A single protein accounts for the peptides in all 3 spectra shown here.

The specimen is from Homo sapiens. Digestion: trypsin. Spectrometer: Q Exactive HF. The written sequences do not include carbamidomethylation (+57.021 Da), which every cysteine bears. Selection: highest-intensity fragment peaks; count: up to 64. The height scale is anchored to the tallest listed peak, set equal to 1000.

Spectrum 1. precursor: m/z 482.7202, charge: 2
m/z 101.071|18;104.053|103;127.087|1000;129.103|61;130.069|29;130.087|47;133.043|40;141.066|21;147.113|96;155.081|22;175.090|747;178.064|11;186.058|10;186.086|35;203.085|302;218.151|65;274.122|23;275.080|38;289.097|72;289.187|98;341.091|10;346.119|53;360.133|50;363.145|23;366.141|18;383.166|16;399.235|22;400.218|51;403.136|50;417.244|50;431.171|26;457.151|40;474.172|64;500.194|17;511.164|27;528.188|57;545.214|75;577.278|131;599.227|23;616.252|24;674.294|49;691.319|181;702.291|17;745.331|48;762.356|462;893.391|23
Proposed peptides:
#1 AMANCQAAK (0.99)
Assignments:
m/z 101.071|18 immonium Q;104.053|103 immonium M;127.087|1000 ?;129.103|61 y1-H2O;130.069|29 ?;130.087|47 y1-NH3;133.043|40 immonium C(cam);141.066|21 ?;147.113|96 y1;155.081|22 ?;175.090|747 a2;178.064|11 ?;186.058|10 ?;186.086|35 int. AN;203.085|302 b2;218.151|65 y2;274.122|23 b3;275.080|38 int. NC;289.097|72 int. CQ;289.187|98 y3;341.091|10 ?;346.119|53 int. ANC;360.133|50 int. CQA;363.145|23 ?;366.141|18 ?;383.166|16 ?;399.235|22 y4-H2O;400.218|51 y4-NH3;403.136|50 ?;417.244|50 y4;431.171|26 int. CQAA;457.151|40 ?;474.172|64 ?;500.194|17 ?;511.164|27 ?;528.188|57 ?;545.214|75 ?;577.278|131 y5;599.227|23 ?;616.252|24 ?;674.294|49 y6-NH3;691.319|181 y6;702.291|17 ?;745.331|48 y7-NH3;762.356|462 y7;893.391|23 y8

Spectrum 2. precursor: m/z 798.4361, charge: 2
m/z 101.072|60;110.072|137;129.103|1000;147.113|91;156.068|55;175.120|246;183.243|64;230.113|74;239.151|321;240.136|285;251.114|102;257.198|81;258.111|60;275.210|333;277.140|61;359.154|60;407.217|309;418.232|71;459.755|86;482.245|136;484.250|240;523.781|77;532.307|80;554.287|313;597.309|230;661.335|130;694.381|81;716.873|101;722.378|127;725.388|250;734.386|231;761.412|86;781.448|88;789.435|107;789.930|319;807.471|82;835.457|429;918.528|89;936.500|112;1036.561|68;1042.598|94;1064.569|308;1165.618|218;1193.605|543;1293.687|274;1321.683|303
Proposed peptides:
#1 [Acetyl]-AHRFPALTQEQKK (0.99)
Assignments:
m/z 101.072|60 immonium Q;110.072|137 immonium H;129.103|1000 y1-H2O;147.113|91 y1;156.068|55 ?;175.120|246 ?;183.243|64 ?;230.113|74 int. TQ;239.151|321 ?;240.136|285 ?;251.114|102 b2;257.198|81 y2-H2O;258.111|60 int. QE;275.210|333 y2;277.140|61 ?;359.154|60 ?;407.217|309 b3;418.232|71 b7^2;459.755|86 b8-H2O^2;482.245|136 ?;484.250|240 ?;523.781|77 b9-H2O^2;532.307|80 y4;554.287|313 b4;597.309|230 b10^2;661.335|130 b11^2;694.381|81 a6;716.873|101 b12-NH3^2;722.378|127 b6;725.388|250 b12^2;734.386|231 ?;761.412|86 y6;781.448|88 ?;789.435|107 p-H2O^2;789.930|319 p-NH3^2;807.471|82 ?;835.457|429 b7;918.528|89 ?;936.500|112 b8;1036.561|68 ?;1042.598|94 y9;1064.569|308 b9;1165.618|218 a10;1193.605|543 b10;1293.687|274 ?;1321.683|303 b11

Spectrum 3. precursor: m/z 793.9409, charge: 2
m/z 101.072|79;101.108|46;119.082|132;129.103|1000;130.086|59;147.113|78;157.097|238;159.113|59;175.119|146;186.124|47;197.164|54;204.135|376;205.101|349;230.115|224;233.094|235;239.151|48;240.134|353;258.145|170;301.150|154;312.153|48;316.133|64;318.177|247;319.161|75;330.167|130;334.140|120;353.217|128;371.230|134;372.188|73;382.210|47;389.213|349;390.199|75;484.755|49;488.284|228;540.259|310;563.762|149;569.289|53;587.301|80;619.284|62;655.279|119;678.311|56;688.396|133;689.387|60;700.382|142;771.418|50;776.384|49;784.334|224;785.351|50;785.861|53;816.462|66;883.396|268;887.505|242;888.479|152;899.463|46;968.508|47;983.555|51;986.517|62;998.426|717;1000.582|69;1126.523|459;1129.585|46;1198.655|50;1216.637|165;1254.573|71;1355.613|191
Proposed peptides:
#1 KELSEIAQSIVANGK (0.99)
Assignments:
m/z 101.072|79 immonium Q;101.108|46 a1;119.082|132 ?;129.103|1000 y1-H2O;130.086|59 y1-NH3;147.113|78 y1;157.097|238 ?;159.113|59 ?;175.119|146 ?;186.124|47 y2-H2O;197.164|54 ?;204.135|376 y2;205.101|349 ?;230.115|224 ?;233.094|235 ?;239.151|48 ?;240.134|353 b2-H2O;258.145|170 b2;301.150|154 y3-NH3;312.153|48 int. ELS-H2O;316.133|64 ?;318.177|247 y3;319.161|75 ?;330.167|130 int. ELS;334.140|120 ?;353.217|128 b3-H2O;371.230|134 b3;372.188|73 y4-NH3;382.210|47 ?;389.213|349 y4;390.199|75 ?;484.755|49 b9-H2O^2;488.284|228 y5;540.259|310 ?;563.762|149 ?;569.289|53 b5-H2O;587.301|80 b5;619.284|62 ?;655.279|119 ?;678.311|56 ?;688.396|133 y7;689.387|60 ?;700.382|142 b6;771.418|50 b7;776.384|49 ?;784.334|224 ?;785.351|50 ?;785.861|53 ?;816.462|66 y8;883.396|268 ?;887.505|242 y9;888.479|152 ?;899.463|46 ?;968.508|47 b9-H2O;983.555|51 y10-NH3;986.517|62 b9;998.426|717 ?;1000.582|69 y10;1126.523|459 ?;1129.585|46 ?;1198.655|50 b11;1216.637|165 y12;1254.573|71 ?;1355.613|191 ?
Probable second peptide in the scan: TMTQKDVEDMFSR/2 at m/z 794.36, with y1 175.119, b2 233.094, y4 540.259, y6 784.334, y7 883.396, y8 998.426, y9 1126.523, y10 1254.573

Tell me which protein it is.
Fructose-bisphosphate aldolase B (ALDOB, P05062).

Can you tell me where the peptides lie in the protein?
AHRFPALTQEQKK (2-14), KELSEIAQSIVANGK (14-28), AMANCQAAK (332-340).

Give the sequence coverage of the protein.
The protein has 364 residues and they cover 36 of them (10%).